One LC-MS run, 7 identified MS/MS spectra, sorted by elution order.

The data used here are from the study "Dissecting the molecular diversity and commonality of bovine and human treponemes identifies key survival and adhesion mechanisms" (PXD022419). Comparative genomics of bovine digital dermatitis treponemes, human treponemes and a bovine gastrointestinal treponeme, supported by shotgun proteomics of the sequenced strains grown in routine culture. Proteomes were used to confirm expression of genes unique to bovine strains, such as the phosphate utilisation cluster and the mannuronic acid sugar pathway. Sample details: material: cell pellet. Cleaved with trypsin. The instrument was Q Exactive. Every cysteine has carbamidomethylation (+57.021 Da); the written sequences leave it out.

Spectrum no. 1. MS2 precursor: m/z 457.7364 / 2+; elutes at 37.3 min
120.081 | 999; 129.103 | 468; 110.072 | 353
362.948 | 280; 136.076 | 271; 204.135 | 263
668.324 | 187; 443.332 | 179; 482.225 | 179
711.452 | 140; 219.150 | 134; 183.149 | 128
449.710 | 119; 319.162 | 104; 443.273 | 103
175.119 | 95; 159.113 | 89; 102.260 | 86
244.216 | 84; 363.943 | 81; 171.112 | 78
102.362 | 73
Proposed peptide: VFSVYDGK
Confidence: 0.99
Formula: C43H63N9O13
Backbone bonds with an ion: 4 of 7
Ions assigned: 120.081 = imm F; 129.103 = y1-H2O; 136.076 = imm Y; 204.135 = y2; 668.324 = y6; 482.225 = y4; 219.150 = a2; 319.162 = y3

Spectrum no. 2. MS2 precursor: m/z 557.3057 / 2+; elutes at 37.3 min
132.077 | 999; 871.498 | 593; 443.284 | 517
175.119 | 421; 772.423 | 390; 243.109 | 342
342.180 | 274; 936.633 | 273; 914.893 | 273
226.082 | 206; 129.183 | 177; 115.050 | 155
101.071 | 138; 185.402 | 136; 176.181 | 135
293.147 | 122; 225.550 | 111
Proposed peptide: NQVQNLIER
Confidence: 0.90
Formula: C46H80N16O16
Backbone bonds with an ion: 3 of 8
Ions assigned: 871.498 = y7; 175.119 = y1; 772.423 = y6; 243.109 = b2; 342.180 = b3; 226.082 = b2-NH3; 101.071 = imm Q

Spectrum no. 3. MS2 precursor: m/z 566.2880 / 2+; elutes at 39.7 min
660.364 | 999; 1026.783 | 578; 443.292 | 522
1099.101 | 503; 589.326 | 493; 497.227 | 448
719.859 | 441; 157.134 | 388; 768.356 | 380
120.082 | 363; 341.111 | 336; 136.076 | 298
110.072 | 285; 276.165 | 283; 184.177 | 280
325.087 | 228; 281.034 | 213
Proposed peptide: EDNLAALETR
Confidence: 0.90
Formula: C46H78N14O19
Backbone bonds with an ion: 3 of 9
Ions assigned: 660.364 = y6; 589.326 = y5; 341.111 = b3-H2O; 276.165 = y2

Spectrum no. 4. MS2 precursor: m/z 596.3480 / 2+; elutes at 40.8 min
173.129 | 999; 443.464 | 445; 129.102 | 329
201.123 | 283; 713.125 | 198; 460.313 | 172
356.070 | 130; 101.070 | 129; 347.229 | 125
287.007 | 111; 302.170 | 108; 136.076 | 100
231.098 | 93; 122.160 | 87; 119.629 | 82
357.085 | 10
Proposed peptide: TVTESTLITVK
Confidence: 0.90
Formula: C52H94N12O19
Backbone bonds with an ion: 4 of 10
Ions assigned: 173.129 = a2; 129.102 = y1-H2O; 201.123 = b2; 460.313 = y4; 347.229 = y3; 302.170 = b3; 231.098 = internal-TE

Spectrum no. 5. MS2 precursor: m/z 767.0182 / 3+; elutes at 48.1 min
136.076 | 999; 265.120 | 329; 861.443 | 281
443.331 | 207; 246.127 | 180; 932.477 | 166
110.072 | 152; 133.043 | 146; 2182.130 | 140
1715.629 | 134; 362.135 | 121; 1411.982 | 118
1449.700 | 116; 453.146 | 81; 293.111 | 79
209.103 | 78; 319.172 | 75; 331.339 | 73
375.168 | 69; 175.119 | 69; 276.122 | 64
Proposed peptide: YECLTYVDDAHASGVLGESGR
Confidence: 0.90
Formula: C97H147N27O36S
Backbone bonds with an ion: 6 of 20
Ions assigned: 136.076 = imm Y; 265.120 = a2; 861.443 = y9; 932.477 = y10; 110.072 = imm H; 133.043 = imm C(cam); 453.146 = b3; 293.111 = b2; 209.103 = internal-AH; 319.172 = y3; 375.168 = internal-CLT; 175.119 = y1

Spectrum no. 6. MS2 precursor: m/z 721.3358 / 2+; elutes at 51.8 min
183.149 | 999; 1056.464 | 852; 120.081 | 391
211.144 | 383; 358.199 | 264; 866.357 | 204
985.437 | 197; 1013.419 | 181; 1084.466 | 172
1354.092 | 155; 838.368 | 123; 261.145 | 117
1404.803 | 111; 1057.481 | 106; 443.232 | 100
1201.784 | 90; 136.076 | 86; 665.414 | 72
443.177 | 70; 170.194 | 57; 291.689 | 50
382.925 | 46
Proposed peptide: SGRDETGYFAPLE
Confidence: 0.90
Formula: C63H92N16O23
Backbone bonds with an ion: 4 of 12
Ions assigned: 120.081 = imm F; 358.199 = y3; 866.357 = b8; 985.437 = a9; 1013.419 = b9; 1084.466 = b10; 838.368 = a8; 261.145 = y2; 136.076 = imm Y

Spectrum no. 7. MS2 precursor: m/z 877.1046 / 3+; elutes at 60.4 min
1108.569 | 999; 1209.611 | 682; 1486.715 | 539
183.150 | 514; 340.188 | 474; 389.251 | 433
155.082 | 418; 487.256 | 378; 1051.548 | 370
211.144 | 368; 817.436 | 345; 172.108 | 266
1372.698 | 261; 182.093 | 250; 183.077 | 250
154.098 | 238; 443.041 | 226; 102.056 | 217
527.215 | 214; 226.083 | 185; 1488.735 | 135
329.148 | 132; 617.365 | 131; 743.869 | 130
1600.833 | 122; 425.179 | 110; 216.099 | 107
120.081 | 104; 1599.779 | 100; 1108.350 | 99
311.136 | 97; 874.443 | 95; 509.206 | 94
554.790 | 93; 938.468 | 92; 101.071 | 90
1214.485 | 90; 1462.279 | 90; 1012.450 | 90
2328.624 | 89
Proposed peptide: QAENTPIEFINYTGPHAEIDTLR
Confidence: 0.90
Formula: C116H177N31O39
Backbone bonds with an ion: 10 of 22
Ions assigned: 1108.569 = y10; 1209.611 = y11; 1486.715 = y13; 183.150 = internal-PI-CO; 340.188 = internal-PIE; 389.251 = y3; 155.082 = internal-GP; 487.256 = y4-NH3; 1051.548 = y9; 211.144 = internal-PI; 817.436 = y7; 172.108 = a2; 1372.698 = y12; 182.093 = b2-H2O; 183.077 = b2-NH3; 102.056 = imm E; 527.215 = b5-NH3; 329.148 = b3; 617.365 = y5; 743.869 = y13^2; 425.179 = b4-H2O; 216.099 = internal-NT; 120.081 = imm F; 311.136 = b3-H2O; 554.790 = y10^2; 938.468 = y16^2; 101.071 = a1